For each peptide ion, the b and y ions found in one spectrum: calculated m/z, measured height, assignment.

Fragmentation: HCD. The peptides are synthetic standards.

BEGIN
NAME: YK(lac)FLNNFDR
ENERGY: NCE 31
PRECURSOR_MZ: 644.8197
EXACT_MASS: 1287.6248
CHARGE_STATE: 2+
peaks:
175.119: 28% y1
276.132: 1% y4++
290.146: 4% y2
333.154: 1% y5++
364.187: 39% b2
437.214: 6% y3
500.250: 1% b7++
511.255: 12% b3
551.257: 9% y4
557.764: 1% b8++
563.288: 3% y8++
624.339: 1% b4
665.300: 23% y5
738.382: 1% b5
778.384: 30% y6
925.453: 100% y7
999.493: 1% b7
1125.569: 11% y8
END

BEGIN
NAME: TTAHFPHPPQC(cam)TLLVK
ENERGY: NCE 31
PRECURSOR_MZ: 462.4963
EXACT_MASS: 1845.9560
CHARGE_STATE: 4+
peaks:
147.113: 100% y1
203.103: 57% b2
206.103: 11% b4++
236.678: 4% y4++
246.181: 31% y2
274.140: 23% b3
328.164: 14% b6++
329.500: 2% b9+++
359.265: 43% y3
372.186: 30% b10+++
396.693: 25% b7++
411.199: 35% b4
472.349: 25% y4
479.773: 25% y8++
493.746: 10% b9++
528.299: 36% y9++
557.775: 28% b10++
558.267: 20% b5
573.397: 8% y5
582.643: 23% y15+++
637.790: 16% b11++
655.320: 10% b6
688.314: 9% b12++
792.379: 23% b7
889.432: 2% b8
958.539: 8% y8
1055.592: 1% y9
END

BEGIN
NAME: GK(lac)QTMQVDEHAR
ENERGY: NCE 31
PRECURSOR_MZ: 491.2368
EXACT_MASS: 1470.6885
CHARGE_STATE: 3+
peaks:
175.119: 87% y1
192.111: 11% y3++
246.156: 34% y2
256.632: 10% y4++
258.145: 83% b2
309.649: 3% b5++
314.146: 9% y5++
363.680: 15% y6++
383.215: 35% y3
386.203: 10% b3
487.251: 10% b4
493.230: 22% y8++
512.258: 41% y4
543.753: 17% y9++
607.783: 14% y10++
627.284: 100% y5
726.353: 79% y6
854.411: 45% y7
985.452: 33% y8
1086.500: 8% y9
END

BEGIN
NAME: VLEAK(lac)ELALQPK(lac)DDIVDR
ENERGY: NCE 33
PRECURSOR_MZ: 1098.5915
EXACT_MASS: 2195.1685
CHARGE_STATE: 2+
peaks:
175.119: 29% y1
213.160: 12% b2
290.146: 5% y2
342.202: 9% b3
389.214: 5% y3
413.239: 7% b4
502.298: 17% y4
613.356: 8% b5
617.325: 21% y5
732.352: 6% y6
742.398: 9% b6
855.482: 6% b7
926.519: 8% b8
932.468: 3% y7
1029.521: 100% y8
1039.603: 2% b9
1157.580: 21% y9
1270.664: 38% y10
1341.701: 38% y11
1454.785: 21% y12
1583.828: 14% y13
1783.944: 4% y14
1854.981: 2% y15
END

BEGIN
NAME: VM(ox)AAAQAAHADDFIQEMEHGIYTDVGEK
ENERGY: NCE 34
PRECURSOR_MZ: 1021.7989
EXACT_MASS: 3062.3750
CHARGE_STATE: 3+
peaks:
147.113: 35% y1
167.092: 5% y3++
247.111: 56% b2
276.155: 13% y2
318.148: 62% b3
333.177: 59% y3
389.185: 29% b4
432.245: 100% y4
460.222: 18% b5
547.272: 21% y5
559.777: 20% y10++
584.756: 9% b12++
588.281: 6% b6
624.299: 3% y11++
648.320: 26% y6
658.290: 7% b13++
659.318: 10% b7
689.819: 6% y12++
730.355: 4% b8
754.340: 7% y13++
778.862: 3% b15++
811.383: 51% y7
818.370: 4% y14++
843.383: 4% b16++
867.414: 7% b9
924.467: 13% y8
938.451: 5% b10
948.446: 3% y16++
981.489: 67% y9
1005.959: 4% y17++
1041.954: 3% b19++
1053.478: 3% b11
1070.465: 9% b20++
1098.991: 11% y19++
1118.548: 43% y10
1167.521: 19% y20++
1168.505: 30% b12
1203.039: 11% y21++
1208.538: 4% b22++
1238.558: 10% y22++
1247.590: 16% y11
1315.574: 12% b13
1316.576: 15% b24++
1338.106: 7% y24++
1373.624: 4% y25++
1378.631: 17% y12
1409.143: 4% y26++
1428.658: 11% b14
1507.673: 16% y13
1556.716: 5% b15
1635.732: 7% y14
1685.759: 3% b16
1895.884: 5% y16
1945.842: 3% b18
END

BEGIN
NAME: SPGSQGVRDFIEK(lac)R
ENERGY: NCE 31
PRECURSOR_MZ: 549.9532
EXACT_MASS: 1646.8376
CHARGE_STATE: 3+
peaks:
175.119: 30% y1
185.092: 22% b2
242.114: 9% b3
252.642: 1% y3++
309.184: 1% y4++
329.146: 2% b4
375.235: 14% y2
442.715: 1% b9++
457.204: 2% b5
504.278: 9% y3
518.283: 5% y7++
567.817: 1% y8++
596.328: 17% y9++
617.362: 6% y4
660.357: 20% y10++
703.873: 21% y11++
732.384: 100% y12++
737.370: 2% b13++
764.430: 4% y5
769.395: 2% b8
780.910: 23% y13++
879.457: 3% y6
1031.490: 1% b10
END

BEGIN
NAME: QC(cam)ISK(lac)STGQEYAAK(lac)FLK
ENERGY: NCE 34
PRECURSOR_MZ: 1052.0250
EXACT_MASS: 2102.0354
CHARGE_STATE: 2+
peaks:
147.113: 29% y1
260.197: 25% y2
407.265: 48% y3
607.381: 62% y4
678.419: 53% y5
749.456: 47% y6
912.519: 37% y7
1041.562: 28% y8
1169.620: 20% y9
1226.642: 66% y10
1327.689: 54% y11
1414.721: 100% y12
1614.837: 28% y13
1701.869: 39% y14
1814.953: 15% y15
END

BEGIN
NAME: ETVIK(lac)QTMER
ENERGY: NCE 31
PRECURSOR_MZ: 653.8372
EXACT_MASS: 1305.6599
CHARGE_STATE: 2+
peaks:
175.119: 26% y1
231.098: 20% b2
304.162: 12% y2
330.166: 30% b3
432.716: 9% y6++
435.202: 14% y3
443.250: 5% b4
489.258: 11% y7++
536.250: 32% y4
538.792: 2% y8++
589.316: 1% y9++
664.308: 79% y5
771.425: 1% b6
864.424: 100% y6
977.508: 47% y7
1003.513: 1% b8
1076.577: 22% y8
1132.555: 1% b9
1177.625: 1% y9
END